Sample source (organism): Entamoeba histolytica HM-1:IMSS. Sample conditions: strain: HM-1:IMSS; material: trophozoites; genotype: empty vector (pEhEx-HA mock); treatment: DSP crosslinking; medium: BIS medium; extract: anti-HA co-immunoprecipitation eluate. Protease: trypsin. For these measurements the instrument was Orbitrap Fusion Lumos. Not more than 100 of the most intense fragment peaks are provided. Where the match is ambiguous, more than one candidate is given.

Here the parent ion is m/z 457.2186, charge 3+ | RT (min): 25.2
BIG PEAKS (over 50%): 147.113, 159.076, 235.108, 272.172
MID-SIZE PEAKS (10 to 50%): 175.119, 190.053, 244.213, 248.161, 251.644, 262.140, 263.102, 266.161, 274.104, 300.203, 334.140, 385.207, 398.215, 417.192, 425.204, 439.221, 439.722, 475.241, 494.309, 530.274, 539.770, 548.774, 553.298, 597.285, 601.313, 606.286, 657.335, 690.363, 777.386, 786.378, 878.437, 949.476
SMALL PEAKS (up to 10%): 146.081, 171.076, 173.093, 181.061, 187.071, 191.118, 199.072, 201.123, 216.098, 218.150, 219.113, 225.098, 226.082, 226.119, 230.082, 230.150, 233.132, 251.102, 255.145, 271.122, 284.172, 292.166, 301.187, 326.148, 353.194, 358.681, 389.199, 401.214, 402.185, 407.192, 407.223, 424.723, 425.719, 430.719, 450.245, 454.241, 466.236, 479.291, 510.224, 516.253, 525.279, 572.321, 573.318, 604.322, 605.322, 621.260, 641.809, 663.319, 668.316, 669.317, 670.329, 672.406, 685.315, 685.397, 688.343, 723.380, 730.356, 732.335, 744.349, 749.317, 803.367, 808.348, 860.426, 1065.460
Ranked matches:
1. SADFATSHKYDK: confident
Theoretical neutral mass: 1368.6310 Da | Intensity explained: 38% | Species: Entamoeba histolytica | Observed mass: 1368.634 Da | Order not fixed by the main ion series: none
Peak annotations:
y1+ 147.113
y2+ 262.140
y3+ 425.204
y4+ 553.298
y5+ 690.363
y6+ 777.386
y6++ 389.199
y7+ 878.437
y7++ 439.722
y8+ 949.476
y8++ 475.241
y9++ 548.774
y10++ 606.286
y11++ 641.809
b2+ 159.076
b3+ 274.104
y3-H2O+ 407.192
y7-H2O+ 860.426
y7-H2O++ 430.719
y8-H2O++ 466.236
y9-H2O++ 539.770
y10-H2O++ 597.285
int. TSH 326.148
int. ADF 334.140
int. SHK 353.194
int. TSHK 454.241
int. SHKY 516.253